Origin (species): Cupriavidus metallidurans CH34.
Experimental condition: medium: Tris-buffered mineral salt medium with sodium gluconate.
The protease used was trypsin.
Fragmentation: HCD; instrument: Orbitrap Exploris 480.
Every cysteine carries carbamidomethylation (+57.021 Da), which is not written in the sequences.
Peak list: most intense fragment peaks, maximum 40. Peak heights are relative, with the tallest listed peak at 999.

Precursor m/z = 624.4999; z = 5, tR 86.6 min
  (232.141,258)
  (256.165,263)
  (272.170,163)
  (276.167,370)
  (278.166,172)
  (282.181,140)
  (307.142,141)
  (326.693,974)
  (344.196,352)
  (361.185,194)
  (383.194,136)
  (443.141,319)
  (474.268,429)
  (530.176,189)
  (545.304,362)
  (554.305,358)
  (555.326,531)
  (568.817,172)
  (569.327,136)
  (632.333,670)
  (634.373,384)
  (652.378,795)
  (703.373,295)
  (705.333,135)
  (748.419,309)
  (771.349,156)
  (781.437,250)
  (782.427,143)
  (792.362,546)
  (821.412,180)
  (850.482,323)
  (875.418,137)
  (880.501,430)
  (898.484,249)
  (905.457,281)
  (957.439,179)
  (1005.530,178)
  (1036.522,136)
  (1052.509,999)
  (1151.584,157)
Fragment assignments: y2 = 272.17, y5^2 = 278.17, y6^2 = 326.69, int TPPS = 383.19, int PDDD = 443.14, y5 = 555.33, y6-H2O = 634.37, y6 = 652.38, b8-H2O = 771.35, y8 = 850.48
First choice: LASVDSDTPAPVTAEEGVSPDDDPTPPSVPR (60%)
Neutral mass: 3117.463 Da
Apparently also in the isolation window: RIEIGKENTIIIDGAGDASAIEGR [z=4] - y2 = 232.14, y3 = 361.19, y4 = 474.27, y5 = 545.30, y6 = 632.33, y7 = 703.37, y9 = 875.42